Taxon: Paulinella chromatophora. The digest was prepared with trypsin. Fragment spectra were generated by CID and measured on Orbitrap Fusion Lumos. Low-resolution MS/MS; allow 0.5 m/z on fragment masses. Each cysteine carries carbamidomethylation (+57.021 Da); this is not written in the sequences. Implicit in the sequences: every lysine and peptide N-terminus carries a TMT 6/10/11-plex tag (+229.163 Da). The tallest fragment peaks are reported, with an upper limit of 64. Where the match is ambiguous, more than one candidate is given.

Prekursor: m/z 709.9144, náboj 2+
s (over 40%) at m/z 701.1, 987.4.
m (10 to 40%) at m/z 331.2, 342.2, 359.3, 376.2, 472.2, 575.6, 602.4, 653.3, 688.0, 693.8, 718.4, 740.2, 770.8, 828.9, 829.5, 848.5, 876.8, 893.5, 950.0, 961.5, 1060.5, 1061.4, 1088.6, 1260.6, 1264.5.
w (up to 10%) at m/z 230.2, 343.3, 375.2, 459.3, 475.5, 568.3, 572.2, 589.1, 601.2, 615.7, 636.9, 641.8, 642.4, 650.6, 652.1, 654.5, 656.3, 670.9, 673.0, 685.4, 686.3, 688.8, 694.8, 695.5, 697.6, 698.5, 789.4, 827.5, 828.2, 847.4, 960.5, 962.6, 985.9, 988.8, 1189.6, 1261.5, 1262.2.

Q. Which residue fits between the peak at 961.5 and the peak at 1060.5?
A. The spacing comes out at 99.0. That corresponds to valine (V), residue mass 99.1.

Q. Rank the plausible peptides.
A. TQLEFIVPSR
Match confidence: 99%
Other possibilities: nothing close

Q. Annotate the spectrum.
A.
b1 331.2
y3-17 342.2
y3 359.3
b2 459.3
b3 572.2
precursor-18^2+ 701.1
y6 718.4
y7-18 829.5
y7 847.4
b5 848.5
y8 960.5
b6 961.5
b6 isotope 962.6
b7 1060.5
b7 isotope 1061.4
y9 1088.6

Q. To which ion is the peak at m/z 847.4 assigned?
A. That's y7 at m/z 847.4, in other words the last 7 residues (EFIVPSR), charge 1+.

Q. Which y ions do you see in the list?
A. y3, y6, y7, y8 and y9.